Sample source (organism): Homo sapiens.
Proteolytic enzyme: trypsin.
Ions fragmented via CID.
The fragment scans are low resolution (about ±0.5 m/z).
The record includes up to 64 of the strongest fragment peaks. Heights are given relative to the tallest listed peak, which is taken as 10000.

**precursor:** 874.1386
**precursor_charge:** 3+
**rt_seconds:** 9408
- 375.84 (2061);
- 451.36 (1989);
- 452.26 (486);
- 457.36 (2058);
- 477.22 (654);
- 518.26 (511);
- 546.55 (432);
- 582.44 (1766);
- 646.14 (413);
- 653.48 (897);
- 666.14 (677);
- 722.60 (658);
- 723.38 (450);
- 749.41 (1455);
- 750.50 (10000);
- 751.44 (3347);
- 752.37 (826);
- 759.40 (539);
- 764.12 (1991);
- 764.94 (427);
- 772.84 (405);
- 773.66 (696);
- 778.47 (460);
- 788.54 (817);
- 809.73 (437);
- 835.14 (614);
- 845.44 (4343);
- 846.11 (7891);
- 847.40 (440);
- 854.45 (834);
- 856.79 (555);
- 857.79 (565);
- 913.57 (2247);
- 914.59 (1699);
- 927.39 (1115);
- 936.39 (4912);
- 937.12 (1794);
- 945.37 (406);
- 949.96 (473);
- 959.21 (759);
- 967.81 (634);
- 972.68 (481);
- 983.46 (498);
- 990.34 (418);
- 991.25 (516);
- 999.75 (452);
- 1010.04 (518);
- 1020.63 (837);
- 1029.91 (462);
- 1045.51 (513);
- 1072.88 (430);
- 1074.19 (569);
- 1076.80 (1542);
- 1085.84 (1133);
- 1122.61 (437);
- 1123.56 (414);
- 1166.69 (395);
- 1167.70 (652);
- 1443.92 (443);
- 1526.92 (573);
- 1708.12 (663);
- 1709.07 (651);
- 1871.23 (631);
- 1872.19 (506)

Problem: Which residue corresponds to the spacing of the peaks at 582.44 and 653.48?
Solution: The distance between the peaks is 71.04, which fits the residue mass of alanine (A), 71.04.

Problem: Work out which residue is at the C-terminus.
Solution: That is lysine (K).

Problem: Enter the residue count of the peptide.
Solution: Length: 20 residues.

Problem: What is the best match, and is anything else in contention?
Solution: {"TYLVSGQPLEEIITYYPAMK(+304.21)": 0.99}

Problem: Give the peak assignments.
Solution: {"y4^2+": 375.84, "y1": 451.36, "y1 isotope": 452.26, "y5^2+": 457.36, "b4": 477.22, "y2": 582.44, "y8^2+": 646.14, "y3": 653.48, "b13^2+": 722.60, "b7": 749.41, "y4": 750.50, "y4 isotope": 751.44, "b14-H2O^2+": 764.12, "b15-H2O^2+": 845.44, "b15^2+": 854.45, "y5": 913.57, "b16^2+ or y13^2+": 936.39, "y16^2+": 1072.88, "b19-H2O^2+ or y6": 1076.80, "b19^2+": 1085.84, "b13": 1443.92, "b14-H2O": 1526.92}

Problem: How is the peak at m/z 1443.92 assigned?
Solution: Peak at m/z 1443.92, assigned b13: the first 13 residues (TYLVSGQPLEEII), charge 1+.

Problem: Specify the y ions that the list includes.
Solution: y1, y2, y3, y4, y5, y8 and y16.